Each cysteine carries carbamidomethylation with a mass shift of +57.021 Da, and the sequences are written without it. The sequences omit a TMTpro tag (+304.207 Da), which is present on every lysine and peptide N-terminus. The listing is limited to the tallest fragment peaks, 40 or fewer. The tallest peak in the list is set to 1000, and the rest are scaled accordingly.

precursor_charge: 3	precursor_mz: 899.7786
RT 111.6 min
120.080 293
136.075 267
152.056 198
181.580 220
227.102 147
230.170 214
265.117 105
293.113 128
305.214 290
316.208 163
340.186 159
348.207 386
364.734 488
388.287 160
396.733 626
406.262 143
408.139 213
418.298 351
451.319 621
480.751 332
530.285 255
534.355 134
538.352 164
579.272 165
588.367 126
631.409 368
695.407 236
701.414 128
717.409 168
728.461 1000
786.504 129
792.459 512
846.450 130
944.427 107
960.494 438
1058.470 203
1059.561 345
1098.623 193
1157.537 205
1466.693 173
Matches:
* TLS[+79.9663]EENVYEDILDPPM[+15.9949]K: very strong
PTMs: phosphorylation on S3 and oxidation on M16; Elemental formula: C103[13C]14H188N21[15N]4O42PS; Theoretical neutral mass: 2696.3153 Da; Precursor mass error: -0.5 ppm; Cleavages seen: 7 of 16; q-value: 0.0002; Source protein: DENN domain-containing protein 2A (Dennd2a, Q8C4S8); Protein positions: 356-372; Residues the ladder does not order: L2-E5, Y8-D13, P15-M16
Assignments:
immonium Y	136.075
int. YE-CO	265.117
int. YE	293.113
whole tag	305.214
y3-CH4SO 2+	316.208
y3 2+	348.207
y4-CH4SO 2+	364.734
y4 2+	396.733
b1	406.262
int. YED	408.139
y1	451.319
y2-CH4SO	534.355
b3-H3PO4	588.367
y3-CH4SO	631.409
y3	695.407
b4-H3PO4	717.409
y4-CH4SO	728.461
y4	792.459
b5-H3PO4	846.450
b5	944.427
b6-H3PO4	960.494
b6	1058.470
b7-H3PO4	1059.561
b7	1157.537
b10-H3PO4	1466.693

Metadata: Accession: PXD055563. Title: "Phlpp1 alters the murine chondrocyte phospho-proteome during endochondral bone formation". Sample from Mus musculus. Sample details: material: chondrocytes; extract: phosphopeptide enriched (Fe-NTA); fraction: 01. Protease used: trypsin. Measured on Orbitrap Fusion Lumos.